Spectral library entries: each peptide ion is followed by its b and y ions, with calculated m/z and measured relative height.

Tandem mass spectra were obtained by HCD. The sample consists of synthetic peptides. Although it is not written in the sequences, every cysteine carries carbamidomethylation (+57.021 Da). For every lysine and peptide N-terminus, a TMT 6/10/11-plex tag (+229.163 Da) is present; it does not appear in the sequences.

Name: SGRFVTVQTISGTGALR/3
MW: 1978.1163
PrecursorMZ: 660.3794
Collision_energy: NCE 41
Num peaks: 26
175.119 91 y1
265.666 29 b3^2
288.203 6 y2
317.202 8 b1
339.200 11 b4^2
388.734 6 b5^2
416.262 9 y4
439.258 18 b6^2
488.793 9 b7^2
517.309 9 y5
552.822 54 b8^2
574.331 33 y6
603.346 51 b9^2
659.888 33 b10^2
661.363 100 y7
703.404 15 b11^2
731.914 10 b12^2
774.447 41 y8
810.949 25 b14^2
846.468 7 b15^2
875.495 42 y9
903.010 15 b16^2
976.578 9 b7
1003.553 19 y10
1104.636 8 b8
1203.669 11 y12

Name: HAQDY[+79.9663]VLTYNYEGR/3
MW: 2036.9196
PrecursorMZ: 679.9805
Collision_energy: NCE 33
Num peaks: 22
175.119 3 y1
232.140 7 y2
283.666 3 b3^2
341.180 23 b4^2
361.183 3 y3
367.229 4 b1
438.266 4 b2
462.694 100 b5^2
512.229 21 b6^2
524.246 7 y4
566.325 5 b3
568.771 2 b7^2
619.294 2 b8^2
638.289 18 y5
681.352 8 b4
801.353 21 y6
902.400 31 y7
924.381 9 b5
1015.484 16 y8
1023.450 7 b6
1114.553 3 y9
1136.534 3 b7

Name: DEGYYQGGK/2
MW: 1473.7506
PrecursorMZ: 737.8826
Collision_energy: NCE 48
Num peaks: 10
345.197 100 b1
376.276 16 y1
433.297 9 y2
474.240 19 b2
490.319 23 y3
531.261 24 b3
618.377 12 y4
694.325 22 b4
781.441 7 y5
857.388 6 b5

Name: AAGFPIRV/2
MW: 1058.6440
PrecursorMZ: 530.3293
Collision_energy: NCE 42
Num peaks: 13
118.086 1 y1
274.187 5 y2
301.207 18 b1
372.244 10 b2
429.266 47 b3
471.790 5 b7^2
484.324 7 y4
576.334 100 b4
631.393 1 y5
673.387 4 b5
688.414 3 y6
759.451 8 y7
786.471 8 b6

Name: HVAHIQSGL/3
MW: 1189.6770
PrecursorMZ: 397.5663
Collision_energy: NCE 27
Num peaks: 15
132.102 47 y1
184.118 3 b1^2
189.123 19 y2
269.171 9 b3^2
276.155 3 y3
337.700 100 b4^2
367.229 14 b1
394.242 31 b5^2
458.272 32 b6^2
466.298 6 b2
501.788 12 b7^2
530.298 22 b8^2
537.335 32 b3
674.394 24 b4
787.478 8 b5

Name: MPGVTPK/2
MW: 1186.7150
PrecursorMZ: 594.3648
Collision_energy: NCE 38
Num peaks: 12
361.211 93 b1
376.276 14 y1
414.263 6 y6^2
458.263 2 b2
473.328 100 y2
515.285 6 b3
574.376 23 y3
614.353 12 b4
673.445 4 y4
715.401 13 b5
730.466 8 y5
827.519 66 y6

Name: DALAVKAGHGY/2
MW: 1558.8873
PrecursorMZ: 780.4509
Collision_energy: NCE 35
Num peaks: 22
182.081 7 y1
345.197 100 b1
376.162 27 y3
416.234 66 b2
433.183 12 y4
504.220 14 y5
528.845 51 b6^2
529.318 68 b3
564.363 30 b7^2
592.874 41 b8^2
600.355 88 b4
608.356 4 y10^2
661.403 51 b9^2
689.914 34 b10^2
699.424 62 b5
861.478 32 y6
960.546 19 y7
1031.583 19 y8
1056.682 8 b6
1144.668 9 y9
1184.740 5 b8
1215.705 16 y10

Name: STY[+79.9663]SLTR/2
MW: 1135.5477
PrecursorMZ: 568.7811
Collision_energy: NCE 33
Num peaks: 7
175.119 100 y1
276.167 21 y2
317.202 11 b1
748.312 17 b4
820.360 12 y6
861.396 38 b5
962.443 18 b6

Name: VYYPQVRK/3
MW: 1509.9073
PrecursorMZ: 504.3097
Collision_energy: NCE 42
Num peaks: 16
266.692 4 y2^2
316.226 4 y3^2
329.239 64 b1
376.276 96 y1
428.782 20 y5^2
492.302 100 b2
510.314 11 y6^2
532.377 3 y2
568.327 6 b7^2
591.845 27 y7^2
655.365 70 b3
856.557 22 y5
880.477 6 b5
979.545 4 b6
1019.620 6 y6
1182.683 9 y7

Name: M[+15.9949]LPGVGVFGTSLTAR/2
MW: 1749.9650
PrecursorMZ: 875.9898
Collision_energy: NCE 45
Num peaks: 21
175.119 100 y1
246.156 27 y2
347.204 13 y3
377.206 91 b1
460.288 13 y4
490.290 14 b2
547.320 31 y5
631.349 5 y13^2
644.364 11 b4
648.367 8 y6
705.389 17 y7
743.432 5 b5
800.454 16 b6
852.457 21 y8
899.522 7 b7
951.526 7 y9
1008.547 23 y10
1107.616 7 y11
1164.637 13 y12
1261.690 48 y13
1374.774 9 y14

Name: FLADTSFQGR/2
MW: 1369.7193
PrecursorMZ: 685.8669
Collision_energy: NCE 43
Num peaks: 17
175.119 100 y1
232.140 15 y2
360.199 9 y3
377.239 78 b1
490.323 39 b2
507.267 10 y4
561.360 25 b3
594.299 11 y5
676.387 65 b4
695.347 90 y6
777.434 21 b5
810.374 6 y7
864.466 18 b6
881.411 9 y8
994.495 15 y9
1011.535 5 b7
1196.615 5 b9

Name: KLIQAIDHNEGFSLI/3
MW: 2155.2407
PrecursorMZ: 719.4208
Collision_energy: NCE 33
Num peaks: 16
132.102 11 y1
245.186 18 y2
350.760 11 b2^2
407.302 25 b3^2
471.331 18 b4^2
506.850 14 b5^2
563.392 18 b6^2
620.905 100 b7^2
689.435 61 b8^2
746.456 29 b9^2
810.977 36 b10^2
839.488 25 b11^2
913.022 18 b12^2
956.538 14 b13^2
1012.692 4 b5
1240.803 11 b7

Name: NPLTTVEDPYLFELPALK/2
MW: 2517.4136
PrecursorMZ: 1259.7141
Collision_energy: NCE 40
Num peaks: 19
344.213 77 b1
376.276 44 y1
441.266 16 b2
489.360 21 y2
554.350 29 b3
560.397 5 y3
655.398 21 b4
657.450 100 y4
756.445 18 b5
770.534 19 y5
855.514 13 b6
899.576 7 y6
984.556 12 b7
1046.645 10 y7
1099.583 48 b8
1159.729 4 y8
1359.699 6 b10
1419.845 8 y10
1472.783 3 b11

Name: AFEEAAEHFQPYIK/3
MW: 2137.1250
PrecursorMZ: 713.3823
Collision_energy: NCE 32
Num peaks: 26
301.207 2 b1
375.242 5 y4^2
376.276 18 y1
448.276 1 b2
489.360 11 y2
557.772 67 b8^2
577.318 3 b3
581.335 6 y7^2
631.306 31 b9^2
652.423 9 y3
695.335 53 b10^2
706.361 7 b4
716.893 1 y10^2
743.862 1 b11^2
749.476 100 y4
777.398 9 b5
825.393 2 b12^2
848.435 13 b6
877.534 15 y5
881.936 1 b13^2
919.470 1 y13^2
977.478 51 b7
1024.603 12 y6
1114.537 5 b8
1261.605 2 b9
1389.664 1 b10